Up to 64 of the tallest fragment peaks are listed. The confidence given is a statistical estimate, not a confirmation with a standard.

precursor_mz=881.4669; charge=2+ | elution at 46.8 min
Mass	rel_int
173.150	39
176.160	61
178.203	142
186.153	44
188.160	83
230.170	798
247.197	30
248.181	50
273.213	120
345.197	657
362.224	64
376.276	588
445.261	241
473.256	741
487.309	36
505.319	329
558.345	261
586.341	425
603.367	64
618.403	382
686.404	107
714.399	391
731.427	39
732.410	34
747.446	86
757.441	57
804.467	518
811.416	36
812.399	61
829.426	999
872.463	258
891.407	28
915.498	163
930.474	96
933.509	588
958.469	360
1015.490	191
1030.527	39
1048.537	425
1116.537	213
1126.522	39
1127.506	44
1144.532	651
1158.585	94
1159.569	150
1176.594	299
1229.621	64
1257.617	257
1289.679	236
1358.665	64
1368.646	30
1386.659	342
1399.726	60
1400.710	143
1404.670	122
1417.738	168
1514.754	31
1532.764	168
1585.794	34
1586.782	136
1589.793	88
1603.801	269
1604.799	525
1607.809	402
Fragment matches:
y1 +K(tmt): 376.276
y2 +E: 505.319
y3 +L: 618.403
y4 +E: 747.446
y5 +G: 804.467
y6 +E: 933.509
y7 +D: 1048.537
y8 +Q: 1176.594
y9 +L: 1289.679
y10 +Q: 1417.738
b1 +(tmt)-D: 345.197
b2 +Q: 473.256
b3 +L: 586.341
b4 +Q: 714.399
b5 +D: 829.426
b6 +E: 958.469
b7 +G: 1015.490
b8 +E: 1144.532
b9 +L: 1257.617
b10 +E: 1386.659
y2-H2O: 487.309
y6-H2O: 915.498
y7-H2O: 1030.527
y8-H2O: 1158.585
y8-NH3: 1159.569
y10-H2O: 1399.726
y10-NH3: 1400.710
b5-H2O: 811.416
b5-NH3: 812.399
b8-H2O: 1126.522
b8-NH3: 1127.506
b10-H2O: 1368.646
a2: 445.261
a3: 558.345
a4: 686.404
a6: 930.474
a8: 1116.537
a9: 1229.621
a10: 1358.665
precursor-H2O^2: 872.463
intact tag: 230.170
Proposed sequence: (tmt)-DQLQDEGELEK(tmt), probability 99%
Mods: a TMT 6/10/11-plex tag on the N-terminus and a TMT 6/10/11-plex tag on K11
Protein: Cytochrome P450 4A10 (Cyp4a10, O88833)
Location: 271-281
Order taken from the database: none

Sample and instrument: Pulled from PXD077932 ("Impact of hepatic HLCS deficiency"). The material is from Mus musculus. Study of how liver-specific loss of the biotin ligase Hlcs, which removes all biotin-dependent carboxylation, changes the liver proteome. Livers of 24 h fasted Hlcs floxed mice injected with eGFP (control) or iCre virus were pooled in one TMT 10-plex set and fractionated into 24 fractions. The sample: run type: fraction series; material: liver; genotype: Hlcs floxed; time: 24 h fasted; tmt mix: eGFP-injected control and iCre-injected Hlcs liver knockout; fraction: 6. Digest: trypsin. Instrument and fragmentation method: Orbitrap Fusion Lumos, HCD.